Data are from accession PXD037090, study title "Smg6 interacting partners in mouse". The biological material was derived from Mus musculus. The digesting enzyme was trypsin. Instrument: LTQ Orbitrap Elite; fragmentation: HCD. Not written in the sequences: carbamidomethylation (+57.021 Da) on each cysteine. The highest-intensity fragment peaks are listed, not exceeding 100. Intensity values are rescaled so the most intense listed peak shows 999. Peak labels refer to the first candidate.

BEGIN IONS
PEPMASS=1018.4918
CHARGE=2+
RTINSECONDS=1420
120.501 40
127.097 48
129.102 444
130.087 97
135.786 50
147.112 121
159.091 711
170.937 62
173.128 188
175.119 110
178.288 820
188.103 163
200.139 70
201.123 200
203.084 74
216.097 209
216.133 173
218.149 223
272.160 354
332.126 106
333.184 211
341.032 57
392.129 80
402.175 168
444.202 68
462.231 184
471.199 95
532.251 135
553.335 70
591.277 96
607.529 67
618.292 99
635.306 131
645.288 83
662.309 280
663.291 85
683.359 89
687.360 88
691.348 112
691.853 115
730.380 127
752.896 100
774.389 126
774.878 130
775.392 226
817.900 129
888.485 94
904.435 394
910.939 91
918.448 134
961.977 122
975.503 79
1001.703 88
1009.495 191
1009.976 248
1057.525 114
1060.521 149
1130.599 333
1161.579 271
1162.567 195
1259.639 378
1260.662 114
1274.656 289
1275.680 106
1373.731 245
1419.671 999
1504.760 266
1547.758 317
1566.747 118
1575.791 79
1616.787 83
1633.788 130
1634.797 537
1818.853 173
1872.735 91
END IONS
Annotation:
* 175.12 = y1
* 333.18 = y3
* 462.23 = y4
* 591.28 = y5
* 662.31 = y6
* 775.39 = y7
* 904.44 = y8
* 1130.60 = y10
* 1259.64 = y11
* 1419.67 = y12
* 1547.76 = y13
* 774.39 = y13++
* 1634.80 = y14
* 817.90 = y14++
* 910.94 = y15++
* 216.10 = b2
* 402.18 = b3
* 645.29 = y6-NH3
* 444.20 = y8-NH3++
* 1616.79 = y14-H2O
* 471.20 = b4-H2O
* 188.10 = a2
* 1009.50 = prec-H2O++
* 1009.98 = prec-NH3++
* 216.13 = int SK
* 159.09 = Imm-W
Peptide candidates:
1) NTWSKCEILELAEEGTR, probability 99%
PTMs: only the fixed ones
Elemental formula: C86H138N24O31S
Calculated mass: 2034.9681 Da
Precursor error: +0.5 ppm
Cleavages seen: 13 of 16
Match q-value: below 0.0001
From protein: Tudor domain-containing protein 6 (Tdrd6, P61407)
Location: 2042-2058
Measured neutral mass: 2034.969 Da
Order not shown by the fragments: N1-T2, G15-T16